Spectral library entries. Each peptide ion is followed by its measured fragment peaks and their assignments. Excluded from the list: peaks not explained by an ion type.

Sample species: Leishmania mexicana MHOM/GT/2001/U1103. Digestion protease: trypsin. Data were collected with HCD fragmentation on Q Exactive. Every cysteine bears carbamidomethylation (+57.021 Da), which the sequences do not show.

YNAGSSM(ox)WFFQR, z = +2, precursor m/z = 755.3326
<peaks>
216.098   17.5 (internal-AGS)
250.119   14.1 (a2)
261.086   32.3 (b2-NH3)
278.114   95.0 (b2)
303.177   24.2 (y2)
349.151   15.9 (b3)
450.246   45.9 (y3)
597.315   54.0 (y4)
783.394   62.8 (y5)
866.426   24.4 (y6-CH4SO)
953.463   49.6 (y7-CH4SO)
1040.497   37.1 (y8-CH4SO)
1097.515   100.0 (y9-CH4SO)
1168.555   80.7 (y10-CH4SO)
</peaks>
Certainty: secure

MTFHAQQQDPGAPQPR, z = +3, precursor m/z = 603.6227
<peaks>
198.124   4.7 (internal-PQ-CO)
205.100   7.5 (a2)
209.103   7.6 (internal-HA)
226.118   20.9 (internal-PQ)
255.145   19.3 (y2-NH3)
272.172   14.1 (y2)
285.135   7.9 (internal-FH)
356.171   4.9 (internal-FHA)
361.700   6.0 (y7++)
386.182   5.9 (internal-TFH)
451.233   5.9 (internal-PGAPQ)
457.219   4.3 (internal-TFHA)
480.255   5.6 (y4-NH3)
489.228   7.8 (a4)
497.283   55.4 (y4)
517.223   9.0 (b4)
560.265   5.4 (a5)
568.321   10.6 (y5)
588.258   14.7 (b5)
625.341   36.5 (y6)
705.362   6.2 (y7-NH3)
716.319   9.4 (b6)
722.394   100.0 (y7)
844.372   5.1 (b7)
</peaks>
Certainty: secure

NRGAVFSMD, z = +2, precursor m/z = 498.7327
<peaks>
254.125   17.7 (b2-NH3)
265.085   29.1 (y2)
271.151   15.0 (b2)
311.143   11.4 (b3-NH3)
371.214   16.6 (a4)
382.184   23.8 (b4-NH3)
399.210   30.8 (b4)
481.254   9.4 (b5-NH3)
617.352   68.4 (a6)
645.346   59.8 (b6)
704.384   96.2 (a7)
714.369   100.0 (b7-H2O)
732.379   81.0 (b7)
</peaks>
Certainty: secure

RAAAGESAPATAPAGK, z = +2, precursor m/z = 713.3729
<peaks>
186.124   11.2 (y2-H2O)
204.134   44.8 (y2)
226.118   15.9 (internal-PAG)
244.129   7.3 (internal-ATA)
252.134   21.6 (internal-PAT-H2O)
270.145   8.3 (internal-PAT)
275.171   21.7 (y3)
354.214   10.3 (y4-H2O)
372.224   100.0 (y4)
443.263   11.6 (y5)
544.306   6.2 (y6)
556.283   11.9 (b6)
625.302   2.6 (b7-H2O)
643.313   9.9 (b7)
854.446   9.7 (a10)
882.443   11.6 (b10)
955.499   17.0 (a11)
983.488   25.1 (b11)
1026.532   80.4 (a12)
1036.512   2.4 (b12-H2O)
1054.526   53.5 (b12)
1222.618   7.4 (b14)
</peaks>
Certainty: probable

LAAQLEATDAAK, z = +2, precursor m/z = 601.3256
<peaks>
185.129   100.0 (b2)
200.103   58.5 (internal-AQ)
214.155   6.2 (internal-QL-CO)
215.139   7.0 (internal-LE-CO)
218.149   22.8 (y2)
225.123   6.3 (internal-LE-H2O)
242.150   14.9 (internal-QL)
243.132   22.7 (internal-LE)
256.165   17.6 (b3)
270.108   6.0 (internal-ATD-H2O)
271.140   26.1 (internal-AAQ)
288.120   23.4 (internal-ATD)
289.187   39.2 (y3)
313.187   15.3 (internal-AQL)
359.156   23.2 (internal-ATDA)
384.225   13.7 (b4)
404.214   28.1 (y4)
417.161   6.1 (internal-EATD)
464.742   7.5 (y9-H2O++)
505.261   34.4 (y5)
576.300   77.5 (y6)
687.336   22.6 (y7-H2O)
705.341   90.2 (y7)
818.425   90.1 (y8)
929.462   33.4 (y9-NH3)
946.476   7.5 (y9)
1017.525   33.3 (y10)
</peaks>
Certainty: secure